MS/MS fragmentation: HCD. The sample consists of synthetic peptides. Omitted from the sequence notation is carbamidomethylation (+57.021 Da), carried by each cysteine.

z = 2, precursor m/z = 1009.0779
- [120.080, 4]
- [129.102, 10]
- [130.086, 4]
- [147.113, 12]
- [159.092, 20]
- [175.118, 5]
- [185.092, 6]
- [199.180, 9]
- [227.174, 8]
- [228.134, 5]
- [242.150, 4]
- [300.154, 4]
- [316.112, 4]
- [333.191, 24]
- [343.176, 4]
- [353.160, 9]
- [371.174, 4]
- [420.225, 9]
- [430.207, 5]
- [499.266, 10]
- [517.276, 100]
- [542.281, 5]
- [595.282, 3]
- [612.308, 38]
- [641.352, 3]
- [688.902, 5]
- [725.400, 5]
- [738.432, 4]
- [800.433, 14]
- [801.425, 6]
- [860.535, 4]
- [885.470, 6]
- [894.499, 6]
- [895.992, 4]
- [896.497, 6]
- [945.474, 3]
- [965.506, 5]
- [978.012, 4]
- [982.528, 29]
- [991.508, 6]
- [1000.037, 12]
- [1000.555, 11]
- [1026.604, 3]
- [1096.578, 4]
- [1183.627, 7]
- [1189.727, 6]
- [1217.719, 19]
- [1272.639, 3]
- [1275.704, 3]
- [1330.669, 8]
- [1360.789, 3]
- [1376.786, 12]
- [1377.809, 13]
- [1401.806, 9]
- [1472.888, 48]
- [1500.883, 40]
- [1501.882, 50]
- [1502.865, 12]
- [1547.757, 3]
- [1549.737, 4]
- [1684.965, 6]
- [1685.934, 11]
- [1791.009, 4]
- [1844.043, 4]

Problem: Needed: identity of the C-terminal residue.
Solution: K = lysine.

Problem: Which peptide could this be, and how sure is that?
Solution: LLGEEVPRPILPSVPSWK
Match probability: 0.99
Could also be: none close

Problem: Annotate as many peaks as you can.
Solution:
147.113  y1
333.191  y2
420.225  y3
517.276  y4
800.433  y7
1026.604  y9
1376.786  y12
688.902  y12^2
738.432  y13^2
1791.009  y16
895.992  y16^2
227.174  b2
542.281  b5
641.352  b6
894.499  b8
1217.719  b11
1401.806  b13
1500.883  b14
1684.965  b16
129.102  y1-H2O
130.086  y1-NH3
499.266  y4-H2O
896.497  y8-NH3
199.180  a2
1189.727  a11
1472.888  a14
1000.555  precursor-NH3^2
185.092  internal PS
300.154  internal LGE
316.112  internal GEE
159.092  imm(W)
1501.882  b14 isotope

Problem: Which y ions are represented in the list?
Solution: y1, y2, y3, y4, y7, y9, y12, y13 and y16.

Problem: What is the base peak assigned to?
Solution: m/z 517.276 is y4: the last 4 residues (PSWK), charge 1+.